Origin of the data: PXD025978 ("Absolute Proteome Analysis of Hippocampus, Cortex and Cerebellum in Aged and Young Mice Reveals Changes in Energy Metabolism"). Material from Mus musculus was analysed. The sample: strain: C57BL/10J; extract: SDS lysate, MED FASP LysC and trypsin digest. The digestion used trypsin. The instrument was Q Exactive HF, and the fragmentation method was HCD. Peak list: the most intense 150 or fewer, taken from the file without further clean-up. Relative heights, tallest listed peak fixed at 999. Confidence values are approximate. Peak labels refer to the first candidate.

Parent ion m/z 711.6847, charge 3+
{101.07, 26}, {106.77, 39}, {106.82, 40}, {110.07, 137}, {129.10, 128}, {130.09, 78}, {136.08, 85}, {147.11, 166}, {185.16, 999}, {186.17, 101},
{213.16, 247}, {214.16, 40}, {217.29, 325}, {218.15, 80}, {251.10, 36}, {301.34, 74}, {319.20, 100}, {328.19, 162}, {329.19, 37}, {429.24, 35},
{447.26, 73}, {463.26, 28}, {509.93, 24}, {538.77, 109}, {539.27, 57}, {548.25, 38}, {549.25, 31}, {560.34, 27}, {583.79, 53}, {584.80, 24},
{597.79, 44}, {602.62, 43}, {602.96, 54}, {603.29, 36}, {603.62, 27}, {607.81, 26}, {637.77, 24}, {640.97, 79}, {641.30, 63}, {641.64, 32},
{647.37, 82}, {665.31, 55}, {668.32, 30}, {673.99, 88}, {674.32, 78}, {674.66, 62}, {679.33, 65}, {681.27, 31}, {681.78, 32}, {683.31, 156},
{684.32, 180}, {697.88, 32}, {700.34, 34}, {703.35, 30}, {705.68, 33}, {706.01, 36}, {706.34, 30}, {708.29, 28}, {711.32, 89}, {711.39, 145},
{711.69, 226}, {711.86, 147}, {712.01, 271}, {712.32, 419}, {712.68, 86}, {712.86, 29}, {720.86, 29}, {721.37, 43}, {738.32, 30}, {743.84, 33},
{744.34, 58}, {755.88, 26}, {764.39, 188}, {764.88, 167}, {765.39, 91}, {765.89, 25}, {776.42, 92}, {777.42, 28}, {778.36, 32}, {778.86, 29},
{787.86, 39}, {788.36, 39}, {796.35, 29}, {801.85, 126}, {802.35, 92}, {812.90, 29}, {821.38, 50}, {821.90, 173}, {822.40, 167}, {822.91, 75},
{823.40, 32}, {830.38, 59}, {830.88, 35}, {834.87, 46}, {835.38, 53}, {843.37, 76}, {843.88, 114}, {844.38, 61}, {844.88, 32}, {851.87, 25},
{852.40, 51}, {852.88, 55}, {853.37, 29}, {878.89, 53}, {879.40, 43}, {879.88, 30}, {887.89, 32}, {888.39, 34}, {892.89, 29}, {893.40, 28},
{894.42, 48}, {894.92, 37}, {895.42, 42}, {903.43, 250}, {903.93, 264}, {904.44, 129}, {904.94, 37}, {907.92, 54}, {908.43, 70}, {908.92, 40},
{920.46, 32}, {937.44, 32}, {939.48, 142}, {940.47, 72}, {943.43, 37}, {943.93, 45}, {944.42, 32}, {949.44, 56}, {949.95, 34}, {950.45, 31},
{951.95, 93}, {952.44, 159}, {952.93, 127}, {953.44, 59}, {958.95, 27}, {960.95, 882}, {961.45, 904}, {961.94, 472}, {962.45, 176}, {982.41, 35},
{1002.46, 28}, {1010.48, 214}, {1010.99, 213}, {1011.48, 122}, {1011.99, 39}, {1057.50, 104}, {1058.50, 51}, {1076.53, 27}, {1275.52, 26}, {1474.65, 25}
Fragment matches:
147.11,y1+ +K
218.15,y2+ +A
319.20,y3+ +T
447.26,y4+ +Q
560.34,y5+ +L
647.37,y6+ +S
776.42,y7+ +E
939.48,y8+ +Y
1076.53,y9+ +H
538.77,y9++
720.86,y12++ +ARH
764.39,y13++ +S
821.90,y14++ +D
903.43,y15++ +Y
602.62,y15+++
960.95,y16++ +D
640.97,y16+++
1010.48,y17++ +V
673.99,y17+++
213.16,b2+ +LV
328.19,b3+ +D
920.46,b8+
1057.50,b9+ +H
597.79,b10++ +H
679.33,b11++ +Y
743.84,b12++ +E
907.92,b15++ +SLQ
129.10,y1-H2O+
130.09,y1-NH3+
429.24,y4-H2O+
755.88,y13-NH3++
812.90,y14-H2O++
894.42,y15-H2O++
951.95,y16-H2O++
952.44,y16-NH3++
778.36,b13-H2O++
835.38,b14-NH3++
949.44,b16-H2O++
185.16,a2+
705.68,prec-H2O+++
101.07,imm Q
110.07,imm H
136.08,imm Y
186.17,a2+ M+1
214.16,b2+ M+1
329.19,b3+ M+1
539.27,y9++ M+1
602.96,y15+++ M+1
603.29,y15+++ M+2
641.30,y16+++ M+1
641.64,y16+++ M+2
674.32,y17+++ M+1
674.66,y17+++ M+2
706.01,prec-H2O+++ M+1
744.34,b12++ M+1
764.88,y13++ M+1
777.42,y7+ M+1
778.86,b13-H2O++ M+1
822.40,y14++ M+1
822.91,y14++ M+2
823.40,y14++ M+3
894.92,y15-H2O++ M+1
895.42,y15-H2O++ M+2
903.93,y15++ M+1
904.44,y15++ M+2
904.94,y15++ M+3
908.43,b15++ M+1
908.92,b15++ M+2
940.47,y8+ M+1
949.95,b16-H2O++ M+1
950.45,b16-H2O++ M+2
961.45,y16++ M+1
961.94,y16++ M+2
962.45,y16++ M+3
1010.99,y17++ M+1
1011.48,y17++ M+2
1011.99,y17++ M+3
1058.50,b9+ M+1
Rank 1: LVDYDSARHHYESLQTAK [0.99]
Mods: none; Formula: C93H141N27O31; Calculated mass: 2132.0287 Da; Precursor error: +1.7 ppm; Bonds covered: 16 of 17; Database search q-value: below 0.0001; Organism: Mus musculus; Neutral mass: 2132.032 Da; Stretches of unproven order: A7-R8